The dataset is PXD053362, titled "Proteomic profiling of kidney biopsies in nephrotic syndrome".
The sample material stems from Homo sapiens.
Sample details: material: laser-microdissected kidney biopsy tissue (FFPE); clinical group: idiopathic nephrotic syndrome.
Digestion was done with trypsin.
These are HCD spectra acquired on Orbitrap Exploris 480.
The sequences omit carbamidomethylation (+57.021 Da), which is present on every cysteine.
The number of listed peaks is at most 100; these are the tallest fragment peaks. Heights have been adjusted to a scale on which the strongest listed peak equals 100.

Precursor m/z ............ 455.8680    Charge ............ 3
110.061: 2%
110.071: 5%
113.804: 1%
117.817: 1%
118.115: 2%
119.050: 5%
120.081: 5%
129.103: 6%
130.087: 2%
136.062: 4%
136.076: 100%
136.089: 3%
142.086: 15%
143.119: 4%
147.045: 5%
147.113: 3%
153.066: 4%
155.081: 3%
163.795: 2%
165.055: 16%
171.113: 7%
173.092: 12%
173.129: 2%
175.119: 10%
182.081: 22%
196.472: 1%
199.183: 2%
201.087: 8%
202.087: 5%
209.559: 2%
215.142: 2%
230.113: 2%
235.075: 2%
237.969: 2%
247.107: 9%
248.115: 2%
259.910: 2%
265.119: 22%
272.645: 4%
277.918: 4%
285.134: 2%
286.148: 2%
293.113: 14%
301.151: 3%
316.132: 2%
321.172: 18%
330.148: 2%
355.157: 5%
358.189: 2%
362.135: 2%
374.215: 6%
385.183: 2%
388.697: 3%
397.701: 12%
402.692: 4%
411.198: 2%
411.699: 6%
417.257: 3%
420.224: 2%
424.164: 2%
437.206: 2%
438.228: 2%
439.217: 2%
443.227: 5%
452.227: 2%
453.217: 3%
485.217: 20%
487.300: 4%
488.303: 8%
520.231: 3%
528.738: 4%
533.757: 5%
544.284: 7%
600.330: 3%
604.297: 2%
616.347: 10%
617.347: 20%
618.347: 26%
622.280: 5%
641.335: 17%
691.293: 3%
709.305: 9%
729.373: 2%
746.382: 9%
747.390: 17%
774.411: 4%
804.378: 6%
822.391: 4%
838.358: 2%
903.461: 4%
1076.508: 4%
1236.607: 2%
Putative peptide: AEFHHSIM(ox)SQY
Match confidence: high
PTMs: oxidation on M8
Molecular formula: C60H84N16O19S
Calculated mass: 1364.5819 Da
Precursor error: +0.2 ppm
Backbone bonds with an ion: 7 of 10
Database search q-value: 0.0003
Measured neutral mass: 1364.582 Da
Order not fixed by the main ion series: A1-E2, F3-H4, M8-S9
Marked peaks: y1 = 182.081; b2 = 201.087; b4 = 485.217; b5 = 622.280; b6 = 709.305; b6^2 = 355.157; b7 = 822.391; b7^2 = 411.699; b9^2 = 528.738; y2-17 = 293.113; b3-18 = 330.148; b6-18 = 691.293; b7-18 = 804.378; b7-18^2 = 402.692; a2 = 173.092; immonium H = 110.071; immonium F = 120.081; immonium Y = 136.076